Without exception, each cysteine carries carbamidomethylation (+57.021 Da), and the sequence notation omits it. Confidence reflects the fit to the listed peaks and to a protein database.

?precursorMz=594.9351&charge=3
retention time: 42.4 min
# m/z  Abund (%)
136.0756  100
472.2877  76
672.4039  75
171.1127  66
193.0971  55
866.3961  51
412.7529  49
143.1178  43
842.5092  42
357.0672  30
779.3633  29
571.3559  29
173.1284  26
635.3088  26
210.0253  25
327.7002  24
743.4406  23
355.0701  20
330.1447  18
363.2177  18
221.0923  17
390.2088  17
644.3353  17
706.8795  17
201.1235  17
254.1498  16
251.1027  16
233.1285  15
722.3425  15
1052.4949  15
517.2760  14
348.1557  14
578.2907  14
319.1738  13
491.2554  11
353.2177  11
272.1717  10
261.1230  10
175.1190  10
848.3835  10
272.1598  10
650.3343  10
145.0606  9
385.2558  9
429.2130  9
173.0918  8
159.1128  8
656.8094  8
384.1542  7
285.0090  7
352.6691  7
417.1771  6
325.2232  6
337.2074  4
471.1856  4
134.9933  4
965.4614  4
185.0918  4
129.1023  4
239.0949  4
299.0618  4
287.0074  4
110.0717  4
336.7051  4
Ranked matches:
* GYYSPYSVSGSGSTAGSR - 99%
Modified residues: none; Molecular formula: C76H111N21O29; Calculated mass: 1781.7857 Da; Explained intensity: 36%; Bonds covered: 14 of 17; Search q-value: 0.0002; Protein's organism: Mus musculus; Observed mass: 1781.783 Da; Residues whose order the peaks leave open: G1-Y2, P5-Y6, G16-S17
Ion assignments:
immonium Y	136.0756
y(1)	175.1190
a(2)	193.0971
b(2)	221.0923
y(3)	319.1738
YSP-H2O internal	330.1447
YSP internal	348.1557
y(8)-H2O^2	352.6691
b(3)	384.1542
y(4)	390.2088
b(4)	471.1856
y(5)	491.2554
y(6)	578.2907
y(7)	635.3088
y(14)^2	656.8094
y(8)	722.3425
y(9)	779.3633
y(10)-H2O	848.3835
y(10)	866.3961
y(11)	965.4614
y(12)	1052.4949

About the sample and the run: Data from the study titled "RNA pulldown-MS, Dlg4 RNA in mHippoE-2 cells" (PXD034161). Sample source (organism): Mus musculus. Enzyme: trypsin. Which instrument? Q Exactive HF.